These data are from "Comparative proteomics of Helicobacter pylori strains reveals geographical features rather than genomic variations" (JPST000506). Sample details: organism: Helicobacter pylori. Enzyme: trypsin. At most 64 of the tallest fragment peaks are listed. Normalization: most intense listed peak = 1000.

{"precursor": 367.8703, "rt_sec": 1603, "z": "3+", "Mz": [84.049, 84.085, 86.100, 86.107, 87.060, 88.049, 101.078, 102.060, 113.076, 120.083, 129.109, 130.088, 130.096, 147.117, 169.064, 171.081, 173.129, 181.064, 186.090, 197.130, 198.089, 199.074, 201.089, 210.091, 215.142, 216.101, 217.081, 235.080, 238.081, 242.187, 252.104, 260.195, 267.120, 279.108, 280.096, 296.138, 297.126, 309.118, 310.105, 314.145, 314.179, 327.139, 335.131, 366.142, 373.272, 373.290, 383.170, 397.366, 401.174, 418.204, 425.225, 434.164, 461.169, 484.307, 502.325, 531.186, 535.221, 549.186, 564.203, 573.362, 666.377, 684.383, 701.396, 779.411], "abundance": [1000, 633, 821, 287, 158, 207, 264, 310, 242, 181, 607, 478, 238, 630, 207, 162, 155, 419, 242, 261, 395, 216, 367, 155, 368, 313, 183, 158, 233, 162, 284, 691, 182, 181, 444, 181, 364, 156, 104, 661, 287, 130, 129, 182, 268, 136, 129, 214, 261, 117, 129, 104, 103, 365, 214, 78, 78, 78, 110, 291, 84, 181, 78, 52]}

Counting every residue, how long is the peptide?
The peptide has 10 residues.

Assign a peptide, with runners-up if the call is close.
1) NAQSQAEILK (99%)

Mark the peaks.
260.195 y2
314.145 b3
130.088 y1-NH3
484.307 y4-H2O
573.362 y5
401.174 b4
186.090 b2
502.325 y4
296.138 b3-H2O
684.383 y6-NH3
242.187 y2-H2O
383.170 b4-H2O

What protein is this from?
HopQ (hopQ, Q3KRW3, Helicobacter pylori), residues 350 to 359 (other genes whose proteins hold it: 23).

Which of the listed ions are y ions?
y2, y4 and y5.

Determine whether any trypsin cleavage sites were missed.
It has none.